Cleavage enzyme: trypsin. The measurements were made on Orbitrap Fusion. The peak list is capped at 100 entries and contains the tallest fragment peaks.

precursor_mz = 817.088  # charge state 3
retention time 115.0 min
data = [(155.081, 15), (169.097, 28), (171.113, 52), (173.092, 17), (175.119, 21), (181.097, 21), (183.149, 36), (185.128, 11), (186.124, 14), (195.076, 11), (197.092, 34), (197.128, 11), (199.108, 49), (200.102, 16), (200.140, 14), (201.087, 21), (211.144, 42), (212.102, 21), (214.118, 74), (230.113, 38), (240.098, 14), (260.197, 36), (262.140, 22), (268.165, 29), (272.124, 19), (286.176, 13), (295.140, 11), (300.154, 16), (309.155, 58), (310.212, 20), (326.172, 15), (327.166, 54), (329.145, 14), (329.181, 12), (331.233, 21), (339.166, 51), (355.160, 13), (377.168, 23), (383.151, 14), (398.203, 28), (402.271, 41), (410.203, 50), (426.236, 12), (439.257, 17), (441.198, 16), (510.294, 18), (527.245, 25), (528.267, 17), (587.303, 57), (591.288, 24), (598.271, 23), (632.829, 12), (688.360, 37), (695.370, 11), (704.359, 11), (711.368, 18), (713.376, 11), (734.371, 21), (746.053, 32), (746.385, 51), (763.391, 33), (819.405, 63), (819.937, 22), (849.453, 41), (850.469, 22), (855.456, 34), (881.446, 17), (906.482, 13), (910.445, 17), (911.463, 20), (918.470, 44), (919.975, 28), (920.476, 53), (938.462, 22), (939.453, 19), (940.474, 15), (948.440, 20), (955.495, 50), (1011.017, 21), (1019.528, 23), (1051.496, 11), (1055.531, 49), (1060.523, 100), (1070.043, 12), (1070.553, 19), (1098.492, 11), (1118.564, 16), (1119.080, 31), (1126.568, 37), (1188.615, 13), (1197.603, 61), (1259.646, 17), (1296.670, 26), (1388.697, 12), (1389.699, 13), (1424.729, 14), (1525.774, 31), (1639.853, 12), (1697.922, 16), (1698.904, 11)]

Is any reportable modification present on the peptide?
None.

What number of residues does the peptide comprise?
24 amino acid residues.

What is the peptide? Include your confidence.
{"VNPTQAEALTQVAAHVMGNDAAIK": "confident, 99%"}

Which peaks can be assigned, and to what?
a2+ at 186.124, b2-NH3+ at 197.092, b2+ at 214.118, y2+ at 260.197, internal ALT-H2O at 268.165, internal AEA at 272.124, internal ALT at 286.176, internal PTQ-H2O at 309.155, internal PTQ at 327.166, internal QAE at 329.145, internal TQV at 329.181, y3+ at 331.233, internal PTQA at 398.203, y4+ at 402.271, y8++ at 410.203, internal PTQAE at 527.245, y10++ at 528.267, y7+ at 688.360, y14-NH3++ at 704.359, y22+++ at 746.053, y22+++ 13C at 746.385, y15++ at 763.391, y8+ at 819.405, y16++ at 819.937, y17++ at 855.456, b17++ at 881.446, y18-NH3++ at 911.463, y9+ at 918.470, y18++ at 919.975, y18++ 13C at 920.476, y19++ at 955.495, y20-NH3++ at 1011.017, y20++ at 1019.528, b21-NH3++ at 1051.496, y10+ at 1055.531, y21++ at 1070.043, y21++ 13C at 1070.553, y22++ at 1118.564, y11+ at 1126.568, y12+ at 1197.603, y13+ at 1296.670, y14+ at 1424.729, y15+ at 1525.774
Probable co-eluting peptide: LGTTALKPGAEGADAIVPLVEAKPIMQPFGDR [z=4] - b2+ at 171.113, y1+ at 175.119, y5+ at 591.288, y9+ at 1060.523, y10+ at 1188.615, y11+ at 1259.646, y12+ at 1388.697